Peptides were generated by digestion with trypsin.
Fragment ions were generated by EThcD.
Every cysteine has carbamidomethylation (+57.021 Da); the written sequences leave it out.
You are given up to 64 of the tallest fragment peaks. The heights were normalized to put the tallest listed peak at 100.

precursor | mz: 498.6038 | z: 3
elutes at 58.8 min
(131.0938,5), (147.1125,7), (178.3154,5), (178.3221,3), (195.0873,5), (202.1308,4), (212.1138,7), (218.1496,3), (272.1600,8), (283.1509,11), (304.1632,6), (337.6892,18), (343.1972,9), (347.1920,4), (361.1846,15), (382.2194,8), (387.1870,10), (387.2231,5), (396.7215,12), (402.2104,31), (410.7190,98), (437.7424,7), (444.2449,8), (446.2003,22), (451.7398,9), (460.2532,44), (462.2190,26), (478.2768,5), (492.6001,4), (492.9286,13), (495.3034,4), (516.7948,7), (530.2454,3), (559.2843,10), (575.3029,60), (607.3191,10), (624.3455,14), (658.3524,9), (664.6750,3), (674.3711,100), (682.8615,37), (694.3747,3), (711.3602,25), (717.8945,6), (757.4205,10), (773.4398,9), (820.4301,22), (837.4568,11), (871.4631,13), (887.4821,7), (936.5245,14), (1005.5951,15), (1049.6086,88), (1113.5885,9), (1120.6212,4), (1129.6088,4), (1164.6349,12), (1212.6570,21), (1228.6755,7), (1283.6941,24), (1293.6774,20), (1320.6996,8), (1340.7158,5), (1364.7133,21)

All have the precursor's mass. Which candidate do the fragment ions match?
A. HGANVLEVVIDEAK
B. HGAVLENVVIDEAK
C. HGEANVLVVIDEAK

B = HGAVLENVVIDEAK. b, y, c and z ions matched: 35 for A, 45 for B and 31 for C.

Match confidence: 99%
Peaks accounted for:
131.0938,z1
147.1125,y1
195.0873,b2
202.1308,z2
212.1138,c2
218.1496,y2
283.1509,c3
304.1632,b6++
337.6892,y6++
347.1920,y3
361.1846,b7++
382.2194,c4
387.2231,y7++
410.7190,b8++
444.2449,y8++
446.2003,z4
451.7398,b9-NH3++
460.2532,b9++
462.2190,y4
478.2768,b5
492.6001,precursor-H2O+++
492.9286,precursor-NH3+++
495.3034,c5
516.7948,b10++
559.2843,z5
575.3029,y5
607.3191,b6
624.3455,c6
658.3524,z6
674.3711,y6
682.8615,c13++
757.4205,z7
773.4398,y7
820.4301,b8
837.4568,c8
871.4631,z8
887.4821,y8
936.5245,c9
1049.6086,c10
1113.5885,z10
1129.6088,y10
1164.6349,c11
1212.6570,z11
1228.6755,y11
1283.6941,z12
1293.6774,c12
1340.7158,z13
1364.7133,c13